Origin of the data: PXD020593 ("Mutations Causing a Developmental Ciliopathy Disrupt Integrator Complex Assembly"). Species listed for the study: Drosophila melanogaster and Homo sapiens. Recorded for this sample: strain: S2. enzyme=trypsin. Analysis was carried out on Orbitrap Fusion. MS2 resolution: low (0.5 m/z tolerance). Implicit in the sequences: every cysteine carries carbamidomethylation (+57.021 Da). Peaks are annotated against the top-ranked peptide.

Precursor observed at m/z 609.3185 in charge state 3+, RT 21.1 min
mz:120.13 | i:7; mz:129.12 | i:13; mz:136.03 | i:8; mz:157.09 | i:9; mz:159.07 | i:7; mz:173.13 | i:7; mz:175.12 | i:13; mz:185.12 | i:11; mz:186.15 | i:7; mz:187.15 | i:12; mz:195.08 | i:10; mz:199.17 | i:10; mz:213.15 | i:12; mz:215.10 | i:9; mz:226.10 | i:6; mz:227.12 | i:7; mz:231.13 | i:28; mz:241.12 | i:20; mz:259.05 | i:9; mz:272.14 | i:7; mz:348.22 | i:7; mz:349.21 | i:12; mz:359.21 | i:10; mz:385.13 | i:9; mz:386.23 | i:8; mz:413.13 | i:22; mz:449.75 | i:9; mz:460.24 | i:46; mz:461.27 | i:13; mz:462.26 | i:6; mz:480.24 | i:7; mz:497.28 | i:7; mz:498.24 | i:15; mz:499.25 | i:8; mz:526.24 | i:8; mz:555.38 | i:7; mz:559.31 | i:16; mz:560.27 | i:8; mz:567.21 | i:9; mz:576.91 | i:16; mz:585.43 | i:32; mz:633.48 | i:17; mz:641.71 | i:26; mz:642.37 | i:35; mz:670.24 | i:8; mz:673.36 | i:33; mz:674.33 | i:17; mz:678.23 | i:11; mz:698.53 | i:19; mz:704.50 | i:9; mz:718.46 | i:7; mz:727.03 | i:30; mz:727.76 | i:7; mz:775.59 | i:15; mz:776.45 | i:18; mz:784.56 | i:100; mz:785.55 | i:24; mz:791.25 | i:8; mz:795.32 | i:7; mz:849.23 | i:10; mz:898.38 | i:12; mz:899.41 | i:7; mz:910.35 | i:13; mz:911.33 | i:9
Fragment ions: 784.56 is y14^2, 460.24 is y4, 673.36 is y6, 585.43 is y10^2, 727.03 is y13^2, 231.13 is a2 or y4^2, 641.71 is y11^2, 413.13 is b4-18, 241.12 is b2-18, 698.53 is y12^2, 674.33 is y6 iso1, 559.31 is y5, 910.35 is b8-18, 461.27 is y4 iso1, 175.12 is y1, 898.38 is y8, 849.23 is y15^2, 359.21 is y3, 449.75 is y8^2, 911.33 is b8-18 iso1, 157.09 is y1-18, 259.05 is b2, 526.24 is b5-18, 899.41 is y8 iso1, 795.32 is b7-18
What it could be:
- EEN(+0.98)GLIRDPQNVTALR | 0.90
Modifications: deamidation on N3
Chemical formula: C76H128N24O28
Calculated mass: 1824.9330 Da
Precursor error: +0.4 ppm
Bonds covered: 12 of 15